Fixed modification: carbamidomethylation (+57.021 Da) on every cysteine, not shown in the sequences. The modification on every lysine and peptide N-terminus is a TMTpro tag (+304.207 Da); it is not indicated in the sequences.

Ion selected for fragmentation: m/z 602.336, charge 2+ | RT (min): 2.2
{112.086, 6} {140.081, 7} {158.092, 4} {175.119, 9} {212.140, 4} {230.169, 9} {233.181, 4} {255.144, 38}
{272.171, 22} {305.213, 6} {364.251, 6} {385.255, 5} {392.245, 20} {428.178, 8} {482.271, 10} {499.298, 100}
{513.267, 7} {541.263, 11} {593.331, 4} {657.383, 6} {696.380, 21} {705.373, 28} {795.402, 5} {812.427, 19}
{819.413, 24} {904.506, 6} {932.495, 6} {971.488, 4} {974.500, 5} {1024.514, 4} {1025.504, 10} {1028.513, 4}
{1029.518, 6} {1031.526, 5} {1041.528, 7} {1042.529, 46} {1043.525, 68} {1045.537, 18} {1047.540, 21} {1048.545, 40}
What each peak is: 112.086 [Imm-R-NH3] | 158.092 [y1-NH3] | 175.119 [y1] | 255.144 [y2-NH3] | 272.171 [y2] | 305.213 [tag ion] | 364.251 [a1] | 385.255 [y3] | 392.245 [b1] | 428.178 [int(PTDN)] | 482.271 [y4-NH3] | 499.298 [y4] | 541.263 [int(PTDNL)] | 593.331 [parent-H2O 2+] | 705.373 [b4] | 795.402 [y7-NH3] | 812.427 [y7] | 819.413 [b5] | 904.506 [a6] | 932.495 [b6]
Top hit: SPTDNLPR
Confidence: very high
Modified residues: only the fixed ones
Calculated monoisotopic mass: 1202.6580 Da
Share of listed intensity explained: 53%
Bonds covered: 5 of 7
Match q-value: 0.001
Protein: 2',3'-cyclic-nucleotide 3'-phosphodiesterase (CNP, P09543)
Position in protein: 318-325
Organism: Homo sapiens
Observed mass: 1202.657 Da

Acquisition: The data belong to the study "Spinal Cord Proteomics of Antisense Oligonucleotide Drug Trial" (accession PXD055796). Source organism: Homo sapiens. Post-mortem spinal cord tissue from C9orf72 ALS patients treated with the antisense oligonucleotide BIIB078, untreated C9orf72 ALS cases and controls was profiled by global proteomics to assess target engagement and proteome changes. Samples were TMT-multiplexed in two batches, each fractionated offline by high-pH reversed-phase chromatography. Conditions of this sample: run type: fraction series; material: spinal cord tissue; extract: high-pH reversed-phase peptide fraction; fraction: 57. Proteolysis was carried out with trypsin. Acquisition: HCD on Orbitrap Astral.